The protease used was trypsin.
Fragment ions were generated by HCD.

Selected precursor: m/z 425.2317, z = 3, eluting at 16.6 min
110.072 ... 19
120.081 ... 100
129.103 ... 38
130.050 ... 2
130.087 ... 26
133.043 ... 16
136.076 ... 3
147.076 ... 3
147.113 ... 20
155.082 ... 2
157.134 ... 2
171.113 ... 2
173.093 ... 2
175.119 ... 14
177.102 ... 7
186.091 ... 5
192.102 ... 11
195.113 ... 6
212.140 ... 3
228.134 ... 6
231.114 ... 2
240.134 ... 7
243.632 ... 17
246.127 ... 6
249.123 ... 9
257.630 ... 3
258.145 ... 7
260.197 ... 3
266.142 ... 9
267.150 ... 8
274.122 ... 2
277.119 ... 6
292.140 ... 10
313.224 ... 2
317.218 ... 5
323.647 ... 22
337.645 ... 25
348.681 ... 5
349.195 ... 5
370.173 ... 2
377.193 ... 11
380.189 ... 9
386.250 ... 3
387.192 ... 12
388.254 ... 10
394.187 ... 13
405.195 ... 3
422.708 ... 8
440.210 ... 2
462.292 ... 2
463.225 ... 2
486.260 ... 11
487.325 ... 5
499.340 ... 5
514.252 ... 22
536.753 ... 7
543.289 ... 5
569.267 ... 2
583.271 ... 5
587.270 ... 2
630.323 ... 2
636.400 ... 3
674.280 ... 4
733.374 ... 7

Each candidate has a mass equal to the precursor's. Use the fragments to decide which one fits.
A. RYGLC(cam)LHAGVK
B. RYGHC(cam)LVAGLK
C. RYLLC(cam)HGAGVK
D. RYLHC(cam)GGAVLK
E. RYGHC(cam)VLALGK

Final answer: B, RYGHC(cam)LVAGLK. A count of matched b and y ions gives 2 for A, 11 for B, 1 for C, 4 for D and 8 for E.

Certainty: 99%
Interpreted peaks: immonium H at 110.072, y1-H2O at 129.103, y1-NH3 at 130.087, immonium C(cam) at 133.043, immonium Y at 136.076, y1 at 147.113, internal VAG at 228.134, b4 2+ at 257.630, y2 at 260.197, y3 at 317.218, b5 2+ at 337.645, a3 at 349.195, b3 at 377.193, y4 at 388.254, b6 2+ at 394.187, a4 at 486.260, y5 at 487.325, b4 at 514.252, b5 at 674.280